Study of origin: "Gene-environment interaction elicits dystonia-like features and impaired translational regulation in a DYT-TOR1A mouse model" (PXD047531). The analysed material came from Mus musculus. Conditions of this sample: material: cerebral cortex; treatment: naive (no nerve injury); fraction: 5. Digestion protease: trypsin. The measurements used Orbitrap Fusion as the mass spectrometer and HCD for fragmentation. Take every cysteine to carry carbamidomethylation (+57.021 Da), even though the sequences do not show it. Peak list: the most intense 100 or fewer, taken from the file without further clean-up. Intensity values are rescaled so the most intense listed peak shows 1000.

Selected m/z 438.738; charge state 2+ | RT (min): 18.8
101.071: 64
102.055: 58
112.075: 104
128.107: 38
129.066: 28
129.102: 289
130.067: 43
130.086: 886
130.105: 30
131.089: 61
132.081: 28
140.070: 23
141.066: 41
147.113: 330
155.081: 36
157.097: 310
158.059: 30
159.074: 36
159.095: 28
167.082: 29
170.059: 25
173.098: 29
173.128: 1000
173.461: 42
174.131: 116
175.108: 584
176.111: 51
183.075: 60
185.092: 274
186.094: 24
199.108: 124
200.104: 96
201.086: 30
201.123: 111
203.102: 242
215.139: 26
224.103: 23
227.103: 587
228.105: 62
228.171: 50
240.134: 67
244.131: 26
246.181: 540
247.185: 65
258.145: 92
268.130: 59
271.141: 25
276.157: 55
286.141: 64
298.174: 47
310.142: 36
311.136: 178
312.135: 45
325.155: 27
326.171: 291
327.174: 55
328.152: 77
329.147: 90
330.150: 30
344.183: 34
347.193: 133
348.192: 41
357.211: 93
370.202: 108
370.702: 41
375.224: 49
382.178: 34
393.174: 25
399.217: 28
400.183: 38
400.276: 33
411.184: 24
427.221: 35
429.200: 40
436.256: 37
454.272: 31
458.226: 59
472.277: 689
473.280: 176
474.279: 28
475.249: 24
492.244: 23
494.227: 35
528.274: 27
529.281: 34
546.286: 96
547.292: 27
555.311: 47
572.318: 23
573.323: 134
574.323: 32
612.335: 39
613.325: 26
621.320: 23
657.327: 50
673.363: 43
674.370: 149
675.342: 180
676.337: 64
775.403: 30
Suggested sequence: TTTTPEVK
ID confidence: confident
PTMs: none
Molecular formula: C37H65N9O15
Monoisotopic mass: 875.4600 Da
Matched intensity: 58%
Backbone bonds with an ion: 6 of 7
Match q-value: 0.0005
Protein's organism: Mus musculus
Measured neutral mass: 875.461 Da
Order taken from the database: none
Peaks accounted for:
| m/z | ion |
|---|---|
| 130.086 | y1-NH3 |
| 472.277 | y4 |
| 227.103 | PE internal |
| 175.108 | a2 |
| 246.181 | y2 |
| 147.113 | y1 |
| 326.171 | PEV internal |
| 129.102 | y1-H2O |
| 185.092 | b2-H2O |
| 203.102 | b2 |
| 473.280 | y4 13C |
| 674.370 | y6 |
| 573.323 | y5 |
| 199.108 | TP internal |
| 357.211 | y3-H2O |
| 328.152 | TPE internal |
| 247.185 | y2 13C |
| 286.141 | b3-H2O |
| 228.105 | PE internal 13C |
| 131.089 | y1-NH3 13C |
| 102.055 | Imm-E |
| 276.157 | a3 |
| 327.174 | PEV internal 13C |
| 176.111 | a2 13C |
| 228.171 | y2-H2O |
| 375.224 | y3 |
| 555.311 | y5-H2O |
| 429.200 | TTPE internal |
| 310.142 | TPE-H2O internal |
| 427.221 | TPEV internal |
| 574.323 | y5 13C |
| 130.105 | y1-H2O 13C |
| 474.279 | y4 13C2 |
| 186.094 | b2-H2O 13C |